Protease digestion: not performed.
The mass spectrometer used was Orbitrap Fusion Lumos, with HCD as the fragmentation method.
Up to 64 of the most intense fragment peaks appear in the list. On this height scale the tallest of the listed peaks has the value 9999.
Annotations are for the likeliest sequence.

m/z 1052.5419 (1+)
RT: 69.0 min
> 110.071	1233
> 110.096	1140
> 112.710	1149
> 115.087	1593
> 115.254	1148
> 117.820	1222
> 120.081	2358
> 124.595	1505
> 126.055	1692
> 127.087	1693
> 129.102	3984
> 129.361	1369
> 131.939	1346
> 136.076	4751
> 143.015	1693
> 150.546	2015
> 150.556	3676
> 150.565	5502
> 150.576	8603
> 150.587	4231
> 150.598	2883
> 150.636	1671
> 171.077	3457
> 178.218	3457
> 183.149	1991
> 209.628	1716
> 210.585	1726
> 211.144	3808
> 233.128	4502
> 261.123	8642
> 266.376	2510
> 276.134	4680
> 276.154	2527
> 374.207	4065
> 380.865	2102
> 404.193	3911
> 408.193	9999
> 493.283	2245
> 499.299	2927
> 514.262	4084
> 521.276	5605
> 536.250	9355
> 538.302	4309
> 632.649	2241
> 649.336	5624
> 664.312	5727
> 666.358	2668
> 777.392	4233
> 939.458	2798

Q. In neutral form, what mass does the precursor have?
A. The m/z less the proton mass (1.00728), all multiplied by 1, is 1051.535 Da.

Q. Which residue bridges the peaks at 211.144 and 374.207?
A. The peaks are 163.063 apart, matching tyrosine (Y) with residue mass 163.063.

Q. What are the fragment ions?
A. 276.15 = y3 +TGV; 939.46 = y8; 211.14 = b2 +IP; 374.21 = b3 +Y; 521.28 = b4 +F; 649.34 = b5 +Q; 777.39 = b6 +Q; 514.26 = y5-H2O; 183.15 = a2; 493.28 = a4; 404.19 = int FQQ; 408.19 = int PYF; 536.25 = int PYFQ; 664.31 = int PYFQQ; 120.08 = F immonium; 136.08 = Y immonium

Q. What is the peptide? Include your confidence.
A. {"IPYFQQTGV": "high"}

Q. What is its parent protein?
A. Phosphoglucomutase-1 (PGM1, P36871), residues 320 to 328.

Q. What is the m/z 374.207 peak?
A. That peak, m/z 374.207, is b3: the first 3 residues (IPY), charge 1+.

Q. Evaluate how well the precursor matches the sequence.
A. A theoretical m/z of 1052.5411 puts the error at +0.7 ppm.

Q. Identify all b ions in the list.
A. b2, b3, b4, b5 and b6.